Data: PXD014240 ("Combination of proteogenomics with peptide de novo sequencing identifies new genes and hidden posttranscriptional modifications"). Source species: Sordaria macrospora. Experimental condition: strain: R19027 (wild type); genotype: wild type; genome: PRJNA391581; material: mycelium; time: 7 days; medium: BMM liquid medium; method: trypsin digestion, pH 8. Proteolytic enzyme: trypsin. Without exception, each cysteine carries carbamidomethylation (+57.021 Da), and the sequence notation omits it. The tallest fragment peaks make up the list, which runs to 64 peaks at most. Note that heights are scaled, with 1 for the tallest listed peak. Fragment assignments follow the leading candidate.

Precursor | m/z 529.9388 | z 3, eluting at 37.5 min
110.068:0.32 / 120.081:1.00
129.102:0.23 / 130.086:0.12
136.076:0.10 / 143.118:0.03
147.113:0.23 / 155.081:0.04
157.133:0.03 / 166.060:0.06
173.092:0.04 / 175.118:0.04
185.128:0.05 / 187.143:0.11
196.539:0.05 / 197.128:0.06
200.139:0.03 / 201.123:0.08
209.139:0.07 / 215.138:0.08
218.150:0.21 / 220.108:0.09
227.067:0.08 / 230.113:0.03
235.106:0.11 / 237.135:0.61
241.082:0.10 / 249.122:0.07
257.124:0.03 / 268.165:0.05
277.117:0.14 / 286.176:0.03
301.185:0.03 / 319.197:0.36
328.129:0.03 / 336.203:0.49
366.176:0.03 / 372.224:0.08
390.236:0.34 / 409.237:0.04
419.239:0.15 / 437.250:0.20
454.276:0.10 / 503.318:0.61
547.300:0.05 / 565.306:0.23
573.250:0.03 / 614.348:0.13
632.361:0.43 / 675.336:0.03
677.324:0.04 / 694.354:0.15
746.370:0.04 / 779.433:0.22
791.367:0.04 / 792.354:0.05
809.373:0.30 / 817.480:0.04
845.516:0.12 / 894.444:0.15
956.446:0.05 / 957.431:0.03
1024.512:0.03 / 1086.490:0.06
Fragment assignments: {"147.11": "y1 +K", "218.15": "y2 +A", "319.20": "y3 +T", "390.24": "y4 +A", "503.32": "y5 +L", "632.36": "y6 +E", "779.43": "y7 +F", "237.14": "b2 +VH", "336.20": "b3 +V", "437.25": "b4 +T", "565.31": "b5 +Q", "694.35": "b6 +E", "809.37": "b7 +D", "956.45": "b8 +F", "129.10": "y1-H2O", "130.09": "y1-NH3", "200.14": "y2-H2O", "201.12": "y2-NH3", "301.19": "y3-H2O", "372.22": "y4-H2O", "614.35": "y6-H2O", "419.24": "b4-H2O", "547.30": "b5-H2O", "677.32": "b6-NH3", "791.37": "b7-H2O", "792.35": "b7-NH3", "209.14": "a2", "155.08": "AT-H2O internal", "157.13": "LA-CO internal", "173.09": "AT internal", "185.13": "LA internal", "230.11": "TQ internal", "249.12": "FE-CO internal", "268.17": "LAT-H2O internal", "277.12": "FE internal", "286.18": "LAT internal", "120.08": "imm(F)"}
Proposed peptide: VHVTQEDFELATAK, 99%
Molecular formula: C70H110N18O24; Calculated monoisotopic mass: 1586.7940 Da; Precursor mass error: +0.3 ppm; Intensity explained: 78%; Protein match: 26S proteasome regulatory subunit 8 homolog (SMACR_04125, A0A8S8ZHT0); Protein positions: 359-372; Taxon: Sordaria macrospora; Precursor neutral mass: 1586.795 Da